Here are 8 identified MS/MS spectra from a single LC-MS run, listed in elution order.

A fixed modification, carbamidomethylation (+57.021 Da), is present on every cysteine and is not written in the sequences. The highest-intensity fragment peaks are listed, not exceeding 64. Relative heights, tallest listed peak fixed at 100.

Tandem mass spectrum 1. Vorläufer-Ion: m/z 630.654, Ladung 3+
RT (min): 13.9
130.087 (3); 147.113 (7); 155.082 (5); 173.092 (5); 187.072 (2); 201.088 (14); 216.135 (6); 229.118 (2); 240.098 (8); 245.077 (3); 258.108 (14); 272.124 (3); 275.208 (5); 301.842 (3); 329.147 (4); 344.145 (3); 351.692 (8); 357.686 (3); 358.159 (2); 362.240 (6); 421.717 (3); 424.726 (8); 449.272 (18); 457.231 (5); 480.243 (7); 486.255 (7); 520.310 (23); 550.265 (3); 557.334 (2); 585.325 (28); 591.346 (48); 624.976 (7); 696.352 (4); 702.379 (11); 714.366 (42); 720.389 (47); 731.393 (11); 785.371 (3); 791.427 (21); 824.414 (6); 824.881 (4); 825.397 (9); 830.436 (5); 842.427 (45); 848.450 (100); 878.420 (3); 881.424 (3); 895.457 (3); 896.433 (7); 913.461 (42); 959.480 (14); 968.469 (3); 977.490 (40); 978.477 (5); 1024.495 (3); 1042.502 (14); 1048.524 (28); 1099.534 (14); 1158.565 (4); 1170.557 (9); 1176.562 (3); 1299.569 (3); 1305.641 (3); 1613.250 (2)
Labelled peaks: 848.450 -> y9 | 591.346 -> y6 | 720.389 -> y7 | 842.427 -> b7 | 913.461 -> b8 | 714.366 -> b6 | 977.490 -> y10 | 585.325 -> b5 | 1048.524 -> y11 | 520.310 -> y5 | 791.427 -> y8 | 449.272 -> y4 | 201.088 -> int(AE) | 1099.534 -> b10 | 258.108 -> int(EQ) | 959.480 -> y10-H2O | 1042.502 -> b9 | 702.379 -> y7-H2O | 825.397 -> b7-NH3 | 1170.557 -> b11 | 240.098 -> int(EQ-H2O) | 351.692 -> y7-H2O++ | 424.726 -> y9++ | 486.255 -> b4 | 147.113 -> y1 | 896.433 -> b8-NH3 | 480.243 -> y10-H2O++ | 624.976 -> p-NH3+++ | 216.135 -> y4-H2O++ | 362.240 -> y3 | 824.414 -> b7-H2O | 830.436 -> y9-H2O | 457.231 -> b8++ | 173.092 -> int(AE-CO) | 275.208 -> y2 | 329.147 -> int(EQA) | 1158.565 -> y12-H2O | 696.352 -> b6-H2O | 824.881 -> y16++ | 895.457 -> b8-H2O | 344.145 -> int(DEV) | 357.686 -> b6++ | 421.717 -> b7++ | 550.265 -> b10++ | 245.077 -> int(DE) | 1305.641 -> y13 | 272.124 -> int(AEA) | 1024.495 -> b9-H2O | 881.424 -> y17++ | 130.087 -> y1-NH3 | 187.072 -> int(EG) | 229.118 -> int(LD) | 358.159 -> int(LDE)
Peptide matches:
  KLDEVEQAEGAEAASSKK - very high
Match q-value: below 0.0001
Source protein: Histone acetyltransferase type B catalytic subunit (SMACR_08892, A0A8S9A613)
Precursor neutral mass: 1888.940 Da

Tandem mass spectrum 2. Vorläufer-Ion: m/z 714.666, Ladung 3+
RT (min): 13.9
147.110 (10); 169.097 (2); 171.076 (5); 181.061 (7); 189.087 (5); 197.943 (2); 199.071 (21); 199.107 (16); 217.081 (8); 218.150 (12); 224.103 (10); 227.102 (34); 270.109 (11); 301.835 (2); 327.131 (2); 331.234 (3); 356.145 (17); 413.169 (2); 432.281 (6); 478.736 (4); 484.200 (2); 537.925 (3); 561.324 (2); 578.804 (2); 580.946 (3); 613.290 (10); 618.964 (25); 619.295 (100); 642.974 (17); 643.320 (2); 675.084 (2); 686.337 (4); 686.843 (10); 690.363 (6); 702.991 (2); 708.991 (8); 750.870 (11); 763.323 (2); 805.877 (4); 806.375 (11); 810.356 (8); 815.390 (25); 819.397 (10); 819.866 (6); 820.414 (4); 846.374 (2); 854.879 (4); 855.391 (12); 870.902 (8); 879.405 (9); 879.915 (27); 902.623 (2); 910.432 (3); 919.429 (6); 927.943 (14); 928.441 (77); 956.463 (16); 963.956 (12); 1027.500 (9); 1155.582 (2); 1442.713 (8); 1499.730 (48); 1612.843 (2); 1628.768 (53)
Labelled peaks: 1628.768 -> y15 | 1499.730 -> y14 | 618.964 -> y17+++ | 199.071 -> b2-H2O | 356.145 -> int(PEE) | 956.463 -> y8 | 927.943 -> y17++ | 218.150 -> y2 | 270.109 -> b3-H2O | 806.375 -> y15-NH3++ | 819.397 -> y7 | 147.110 -> y1 | 879.405 -> y16++ | 1027.500 -> y9 | 870.902 -> y16-NH3++ | 708.991 -> p-NH3+++ | 1442.713 -> y13 | 217.081 -> b2 | 919.429 -> y17-NH3++ | 432.281 -> y4 | 690.363 -> y6 | 189.087 -> a2 | 805.877 -> y15-H2O++ | 686.337 -> y12++ | 478.736 -> y8++ | 331.234 -> y3 | 561.324 -> y5 | 1155.582 -> y10 | 484.200 -> int(PEEGA)
Peptide matches:
  ESAPEEGASEKAHEEETLAK - very high
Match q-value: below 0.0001
Source protein: AMP-activated protein kinase glycogen-binding domain-containing protein (SMACR_07073, A0A8S8ZLW7)
Precursor neutral mass: 2140.976 Da

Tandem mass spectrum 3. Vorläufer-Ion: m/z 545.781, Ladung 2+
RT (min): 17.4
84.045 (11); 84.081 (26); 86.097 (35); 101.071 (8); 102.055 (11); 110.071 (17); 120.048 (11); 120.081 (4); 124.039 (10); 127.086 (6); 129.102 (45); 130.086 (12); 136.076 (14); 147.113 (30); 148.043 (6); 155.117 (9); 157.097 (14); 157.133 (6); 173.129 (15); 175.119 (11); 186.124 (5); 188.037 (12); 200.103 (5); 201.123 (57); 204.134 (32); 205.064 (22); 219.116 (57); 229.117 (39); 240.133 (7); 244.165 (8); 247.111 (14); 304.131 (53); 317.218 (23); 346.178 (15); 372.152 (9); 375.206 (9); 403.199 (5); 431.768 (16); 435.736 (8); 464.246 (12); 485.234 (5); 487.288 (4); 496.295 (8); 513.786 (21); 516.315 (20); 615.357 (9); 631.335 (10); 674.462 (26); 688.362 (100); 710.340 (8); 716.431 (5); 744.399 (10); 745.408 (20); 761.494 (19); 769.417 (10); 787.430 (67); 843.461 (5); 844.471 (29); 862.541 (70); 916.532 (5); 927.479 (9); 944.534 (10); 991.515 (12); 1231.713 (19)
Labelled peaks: 688.362 -> y7 | 787.430 -> y8 | 304.131 -> b3 | 129.102 -> a2 | 86.097 -> L/I immonium | 204.134 -> y2 | 147.113 -> y1 | 84.081 -> K-NH3 immonium | 317.218 -> y3 | 513.786 -> p-CH4SO++ | 516.315 -> y5 | 157.097 -> b2 | 130.086 -> y1-NH3 | 84.045 -> Q-NH3 immonium | 631.335 -> y6 | 769.417 -> y8-H2O | 372.152 -> int(GDAQ) | 375.206 -> a4 | 101.071 -> Q immonium | 240.133 -> b3-CH4SO | 186.124 -> y2-H2O | 403.199 -> b4
Peptide matches:
  VGM[Oxidation]VGDAQIGK - very high
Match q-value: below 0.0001
Source protein: Septum-promoting GTP-binding protein 1 (SMACR_07977, A0A8S8ZUL6)
Precursor neutral mass: 1089.547 Da

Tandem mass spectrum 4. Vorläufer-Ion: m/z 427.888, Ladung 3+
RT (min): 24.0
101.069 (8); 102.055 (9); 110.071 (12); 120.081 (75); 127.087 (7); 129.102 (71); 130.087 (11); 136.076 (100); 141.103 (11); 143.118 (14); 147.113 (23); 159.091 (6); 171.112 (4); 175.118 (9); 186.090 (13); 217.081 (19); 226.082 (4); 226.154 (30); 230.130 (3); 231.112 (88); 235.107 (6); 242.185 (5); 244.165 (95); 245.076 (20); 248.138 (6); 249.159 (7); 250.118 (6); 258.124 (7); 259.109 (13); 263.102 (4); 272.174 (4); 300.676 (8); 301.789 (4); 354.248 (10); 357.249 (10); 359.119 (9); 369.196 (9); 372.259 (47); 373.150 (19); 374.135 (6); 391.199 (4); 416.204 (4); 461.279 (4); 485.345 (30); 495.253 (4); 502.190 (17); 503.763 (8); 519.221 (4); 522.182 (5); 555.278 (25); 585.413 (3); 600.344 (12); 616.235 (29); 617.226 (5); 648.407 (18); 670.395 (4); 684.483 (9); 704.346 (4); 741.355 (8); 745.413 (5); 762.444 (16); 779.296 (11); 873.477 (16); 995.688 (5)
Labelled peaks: 136.076 -> Y immonium | 244.165 -> y2 | 120.081 -> F immonium | 129.102 -> y1-H2O | 372.259 -> y3 | 226.154 -> y2-H2O | 485.345 -> y4 | 616.235 -> b5-H2O | 147.113 -> y1 | 245.076 -> int(DE) | 217.081 -> int(DE-CO) | 373.150 -> b3-H2O | 648.407 -> y5 | 502.190 -> b4-H2O | 762.444 -> y6 | 873.477 -> y7-H2O | 259.109 -> b2-NH3 | 779.296 -> b6-H2O | 130.087 -> y1-NH3 | 354.248 -> y3-H2O | 359.119 -> int(DEN) | 102.055 -> E immonium | 101.069 -> a1 | 503.763 -> y8++ | 258.124 -> b2-H2O | 374.135 -> b3-NH3 | 235.107 -> int(FD-CO) | 248.138 -> a2 | 242.185 -> int(IK) | 522.182 -> int(DENY) | 391.199 -> int(NYI) | 263.102 -> int(FD) | 495.253 -> y8-NH3++
Peptide matches:
  QFDENYIKPK - very high
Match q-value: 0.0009
Source protein: Sodium/hydrogen exchanger (SMACR_01888, A0A8S8ZZM9)
Precursor neutral mass: 1280.642 Da

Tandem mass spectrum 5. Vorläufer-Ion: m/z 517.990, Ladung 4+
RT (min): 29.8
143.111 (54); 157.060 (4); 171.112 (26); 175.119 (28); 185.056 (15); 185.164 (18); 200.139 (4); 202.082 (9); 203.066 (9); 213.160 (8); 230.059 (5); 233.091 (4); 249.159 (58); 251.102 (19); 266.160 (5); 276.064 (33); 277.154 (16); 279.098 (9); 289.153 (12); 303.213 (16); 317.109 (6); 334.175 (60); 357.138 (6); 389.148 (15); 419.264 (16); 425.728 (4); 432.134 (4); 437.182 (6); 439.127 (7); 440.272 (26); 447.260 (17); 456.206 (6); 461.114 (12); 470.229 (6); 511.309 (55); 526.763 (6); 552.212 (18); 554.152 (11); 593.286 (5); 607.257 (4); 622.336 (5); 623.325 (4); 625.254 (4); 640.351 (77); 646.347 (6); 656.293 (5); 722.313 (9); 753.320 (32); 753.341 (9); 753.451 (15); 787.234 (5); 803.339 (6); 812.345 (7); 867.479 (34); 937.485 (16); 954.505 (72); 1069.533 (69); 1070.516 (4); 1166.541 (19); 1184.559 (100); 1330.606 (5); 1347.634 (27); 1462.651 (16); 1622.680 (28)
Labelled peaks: 1184.559 -> y10 | 640.351 -> y5 | 954.505 -> y8 | 1069.533 -> y9 | 334.175 -> b3 | 249.159 -> int(YI-CO) | 511.309 -> y4 | 867.479 -> y7 | 276.064 -> int(CD) | 175.119 -> y1 | 1622.680 -> y13 | 1347.634 -> y11 | 440.272 -> y3 | 171.112 -> b2 | 1166.541 -> y10-H2O | 251.102 -> int(DY-CO) | 552.212 -> int(YICD) | 447.260 -> b4 | 303.213 -> y2 | 419.264 -> a4 | 277.154 -> int(YI) | 1462.651 -> y12 | 937.485 -> y8-NH3 | 185.056 -> int(DS-H2O) | 389.148 -> int(ICD) | 554.152 -> int(CDYD) | 722.313 -> b6 | 202.082 -> int(SN) | 279.098 -> int(DY) | 203.066 -> int(DS) | 439.127 -> int(CDY) | 526.763 -> y9-NH3++ | 437.182 -> int(YIC) | 317.109 -> int(DSN) | 803.339 -> y13-NH3++ | 622.336 -> y5-H2O | 266.160 -> int(HK) | 1330.606 -> y11-NH3 | 432.134 -> int(DDSN) | 623.325 -> y5-NH3 | 425.728 -> y7-NH3++
Peptide matches:
  AVYICDYDDSNLEAHKR - very high
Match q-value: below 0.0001
Source protein: Uncharacterized protein (SMACR_04100, A0A8S8ZIG9)
Precursor neutral mass: 2067.931 Da

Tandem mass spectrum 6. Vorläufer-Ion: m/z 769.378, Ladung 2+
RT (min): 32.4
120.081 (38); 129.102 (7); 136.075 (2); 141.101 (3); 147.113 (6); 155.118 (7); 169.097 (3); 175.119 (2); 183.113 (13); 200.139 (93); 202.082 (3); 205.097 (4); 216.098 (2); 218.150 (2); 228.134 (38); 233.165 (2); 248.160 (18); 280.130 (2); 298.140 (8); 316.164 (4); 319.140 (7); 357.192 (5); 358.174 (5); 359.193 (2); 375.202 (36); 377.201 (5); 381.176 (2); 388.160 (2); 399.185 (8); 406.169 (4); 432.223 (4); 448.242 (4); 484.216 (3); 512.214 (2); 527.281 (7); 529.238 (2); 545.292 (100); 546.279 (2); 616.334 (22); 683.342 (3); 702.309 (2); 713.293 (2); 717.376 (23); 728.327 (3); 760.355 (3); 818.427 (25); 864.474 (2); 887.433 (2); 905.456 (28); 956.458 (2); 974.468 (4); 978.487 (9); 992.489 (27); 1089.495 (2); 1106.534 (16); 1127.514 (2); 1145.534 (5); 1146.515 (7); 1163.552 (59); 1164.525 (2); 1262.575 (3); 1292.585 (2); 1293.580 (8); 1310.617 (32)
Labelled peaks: 545.292 -> y5 | 200.139 -> a2 | 1163.552 -> y12 | 120.081 -> F immonium | 228.134 -> b2 | 375.202 -> b3 | 1310.617 -> y13 | 905.456 -> y9 | 992.489 -> y10 | 818.427 -> y8 | 717.376 -> y7 | 616.334 -> y6 | 248.160 -> y2 | 1106.534 -> y11 | 298.140 -> int(PAE) | 399.185 -> int(PAET) | 319.140 -> int(FGN) | 1146.515 -> y12-NH3 | 527.281 -> y5-H2O | 129.102 -> y1-H2O | 147.113 -> y1 | 357.192 -> b3-H2O | 358.174 -> b3-NH3 | 1145.534 -> y12-H2O | 377.201 -> y3 | 406.169 -> int(FGNS) | 205.097 -> int(FG) | 448.242 -> y4 | 432.223 -> b4 | 202.082 -> int(NS) | 169.097 -> int(AP) | 141.101 -> int(AP-CO) | 359.193 -> y7++ | 1089.495 -> y11-NH3 | 280.130 -> int(PAE-H2O) | 529.238 -> b5-NH3
Peptide matches:
  NLFGNSSTTAPAETK - very high
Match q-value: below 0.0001
Source protein: RanBD1 domain-containing protein (SMACR_06564, A0A8S8ZUH4)
Precursor neutral mass: 1536.741 Da

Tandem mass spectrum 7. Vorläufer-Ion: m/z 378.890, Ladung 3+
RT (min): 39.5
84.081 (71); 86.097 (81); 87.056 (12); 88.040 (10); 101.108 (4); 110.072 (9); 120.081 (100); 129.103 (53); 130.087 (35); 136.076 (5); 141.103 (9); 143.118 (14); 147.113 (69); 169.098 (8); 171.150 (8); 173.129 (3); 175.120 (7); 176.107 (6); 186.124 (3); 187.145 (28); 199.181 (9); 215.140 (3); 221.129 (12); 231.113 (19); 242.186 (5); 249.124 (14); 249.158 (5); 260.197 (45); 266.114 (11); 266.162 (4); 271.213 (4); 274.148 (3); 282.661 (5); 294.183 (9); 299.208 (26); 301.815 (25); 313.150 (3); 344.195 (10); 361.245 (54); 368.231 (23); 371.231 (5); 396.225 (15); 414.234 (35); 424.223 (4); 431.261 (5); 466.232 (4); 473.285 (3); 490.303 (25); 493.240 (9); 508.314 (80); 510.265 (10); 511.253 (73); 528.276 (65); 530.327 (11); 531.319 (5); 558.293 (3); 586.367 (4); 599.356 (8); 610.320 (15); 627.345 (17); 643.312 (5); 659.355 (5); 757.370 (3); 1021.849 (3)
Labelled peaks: 120.081 -> F immonium | 86.097 -> L/I immonium | 508.314 -> y4 | 511.253 -> b5-NH3 | 84.081 -> K-NH3 immonium | 147.113 -> y1 | 528.276 -> b5 | 361.245 -> y3 | 129.103 -> y1-H2O | 260.197 -> y2 | 414.234 -> b4 | 130.087 -> y1-NH3 | 187.145 -> int(TL-CO) | 299.208 -> b3 | 490.303 -> y4-H2O | 231.113 -> int(FT-H2O) | 627.345 -> b6 | 610.320 -> b6-NH3 | 396.225 -> b4-H2O | 249.124 -> int(FT) | 87.056 -> N immonium | 221.129 -> int(FT-CO) | 510.265 -> b5-H2O | 88.040 -> D immonium | 141.103 -> b3-H2O++ | 169.098 -> b2-NH3 | 599.356 -> a6 | 242.186 -> y2-H2O | 101.108 -> a1 | 271.213 -> a3 | 186.124 -> b2 | 215.140 -> int(TL)
Peptide matches:
  KGIDNVFTLK - very high
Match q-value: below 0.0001
Source protein: Uncharacterized protein (SMACR_07339, A0A8S8ZD72)
Precursor neutral mass: 1133.648 Da

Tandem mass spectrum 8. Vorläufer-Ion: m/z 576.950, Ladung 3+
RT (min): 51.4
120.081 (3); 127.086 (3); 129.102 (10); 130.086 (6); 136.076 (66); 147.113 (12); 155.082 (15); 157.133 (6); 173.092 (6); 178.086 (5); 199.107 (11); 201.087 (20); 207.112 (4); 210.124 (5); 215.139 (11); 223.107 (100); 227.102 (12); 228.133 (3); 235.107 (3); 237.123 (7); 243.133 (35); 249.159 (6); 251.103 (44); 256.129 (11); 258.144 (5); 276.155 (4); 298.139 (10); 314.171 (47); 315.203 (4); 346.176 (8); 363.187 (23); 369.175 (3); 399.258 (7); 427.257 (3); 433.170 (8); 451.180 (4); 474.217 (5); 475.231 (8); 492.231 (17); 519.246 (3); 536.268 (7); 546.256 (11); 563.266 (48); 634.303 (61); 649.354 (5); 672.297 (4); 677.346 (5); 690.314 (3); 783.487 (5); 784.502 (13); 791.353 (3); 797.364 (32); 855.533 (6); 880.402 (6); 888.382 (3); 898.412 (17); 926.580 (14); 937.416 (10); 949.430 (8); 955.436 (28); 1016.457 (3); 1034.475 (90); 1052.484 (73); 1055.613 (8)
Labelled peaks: 223.107 -> a2 | 1034.475 -> y10-H2O | 1052.484 -> y10 | 136.076 -> Y immonium | 634.303 -> y6 | 563.266 -> y5 | 314.171 -> int(IEA) | 251.103 -> b2 | 243.133 -> int(IE) | 797.364 -> y7 | 955.436 -> y9 | 363.187 -> y3 | 201.087 -> int(EA) | 898.412 -> y8 | 492.231 -> y4 | 155.082 -> int(PG) | 147.113 -> y1 | 256.129 -> int(PGT) | 215.139 -> int(IE-CO) | 546.256 -> b5-H2O | 937.416 -> y9-H2O | 129.102 -> y1-H2O | 346.176 -> b3-H2O | 173.092 -> y3-H2O++ | 130.086 -> y1-NH3 | 880.402 -> y8-H2O | 677.346 -> b6 | 258.144 -> y2-H2O | 474.217 -> y4-H2O | 649.354 -> a6 | 207.112 -> int(YA-CO) | 276.155 -> y2 | 127.086 -> int(PG-CO) | 235.107 -> int(YA) | 427.257 -> int(IEAI)
Peptide matches:
  SYIEAIPGTYAAESEK - very high
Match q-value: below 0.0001
Source protein: Fe2OG dioxygenase domain-containing protein (SMACR_02180, A0A8S8ZYS7)
Precursor neutral mass: 1727.828 Da

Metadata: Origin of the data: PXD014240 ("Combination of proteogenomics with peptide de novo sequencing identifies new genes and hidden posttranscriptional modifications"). organism=Sordaria macrospora. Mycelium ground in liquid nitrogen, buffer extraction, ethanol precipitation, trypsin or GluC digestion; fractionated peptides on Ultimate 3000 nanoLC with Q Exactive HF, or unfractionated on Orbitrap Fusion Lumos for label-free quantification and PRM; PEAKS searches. Experimental condition: strain: R19027 (wild type); genotype: wild type; genome: PRJNA391581; material: mycelium; time: 7 days; medium: BMM liquid medium; method: trypsin digestion, pH 8. Digested with trypsin.